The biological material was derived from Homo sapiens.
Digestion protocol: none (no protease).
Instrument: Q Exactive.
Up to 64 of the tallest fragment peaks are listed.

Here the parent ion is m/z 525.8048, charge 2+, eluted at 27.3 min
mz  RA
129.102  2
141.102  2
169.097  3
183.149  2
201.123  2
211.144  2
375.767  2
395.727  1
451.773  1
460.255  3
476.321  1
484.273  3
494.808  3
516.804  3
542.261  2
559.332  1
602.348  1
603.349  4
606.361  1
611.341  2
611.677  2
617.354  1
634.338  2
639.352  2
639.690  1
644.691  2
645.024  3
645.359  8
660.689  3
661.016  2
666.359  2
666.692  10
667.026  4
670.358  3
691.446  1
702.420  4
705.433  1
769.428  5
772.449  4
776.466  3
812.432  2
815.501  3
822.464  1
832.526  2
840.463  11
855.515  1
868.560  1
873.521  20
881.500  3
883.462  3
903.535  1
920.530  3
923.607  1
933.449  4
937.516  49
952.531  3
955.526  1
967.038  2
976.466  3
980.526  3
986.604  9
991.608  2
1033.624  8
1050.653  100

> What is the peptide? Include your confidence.
  LPAVKKM[+15.9949]TF, probability 0.99

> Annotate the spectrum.
542.261: y4, 670.358: y5, 769.428: y6, 840.463: y7, 937.516: y8, 211.144: b2, 606.361: y5-CH4SO, 705.433: y6-CH4SO, 776.466: y7-CH4SO, 873.521: y8-CH4SO, 460.255: y8-H2O(2+), 183.149: a2, 516.804: prec-H2O(2+)

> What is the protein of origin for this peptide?
Cyclin-dependent kinase 11B (CDK11B, P21127), residues 668 to 676.

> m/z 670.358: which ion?
m/z 670.358 is assigned as y5, that is, the last 5 residues (KKMTF), charge 1+.

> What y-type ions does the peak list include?
y4, y5, y6, y7 and y8.